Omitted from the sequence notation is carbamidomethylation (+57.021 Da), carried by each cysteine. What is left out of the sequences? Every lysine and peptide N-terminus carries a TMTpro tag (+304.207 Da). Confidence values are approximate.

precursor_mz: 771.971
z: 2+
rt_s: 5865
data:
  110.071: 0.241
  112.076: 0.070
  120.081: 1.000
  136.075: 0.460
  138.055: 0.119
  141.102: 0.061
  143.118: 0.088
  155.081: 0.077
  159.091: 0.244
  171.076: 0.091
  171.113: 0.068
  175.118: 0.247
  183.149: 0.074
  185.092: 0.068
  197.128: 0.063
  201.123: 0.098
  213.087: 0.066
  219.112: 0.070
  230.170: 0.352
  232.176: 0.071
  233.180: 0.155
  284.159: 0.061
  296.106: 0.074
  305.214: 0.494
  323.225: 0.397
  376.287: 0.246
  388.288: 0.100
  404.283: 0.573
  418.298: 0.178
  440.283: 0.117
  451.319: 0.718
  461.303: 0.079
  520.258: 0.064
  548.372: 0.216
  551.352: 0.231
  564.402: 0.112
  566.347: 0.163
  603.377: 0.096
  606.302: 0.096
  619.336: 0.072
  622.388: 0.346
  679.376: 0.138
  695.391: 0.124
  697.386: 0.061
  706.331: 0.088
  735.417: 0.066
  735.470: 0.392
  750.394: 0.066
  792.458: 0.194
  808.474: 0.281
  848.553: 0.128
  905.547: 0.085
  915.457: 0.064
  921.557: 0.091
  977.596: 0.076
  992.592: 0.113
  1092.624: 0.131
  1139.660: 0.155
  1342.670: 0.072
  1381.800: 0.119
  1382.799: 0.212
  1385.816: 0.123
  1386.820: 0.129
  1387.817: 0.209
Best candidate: VAFLLEDK [0.50] or VAFLLDEK [0.15] or VFALLDEK [0.05] or other [0.30]
These differ by one swap of neighbours.
What each peak is under the best match: [(120.081, "immonium F"), (305.214, "cleaved tag"), (376.287, "a1"), (404.283, "b1"), (451.319, "y1"), (566.347, "y2"), (622.388, "b3"), (695.391, "y3"), (735.470, "b4"), (808.474, "y4"), (848.553, "b5"), (921.557, "y5"), (977.596, "b6"), (1092.624, "b7"), (1139.660, "y7")]

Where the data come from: The sample analysed here came from Homo sapiens. Proteolysis was carried out with trypsin. Spectra were acquired by HCD fragmentation; the instrument was Orbitrap Exploris 480.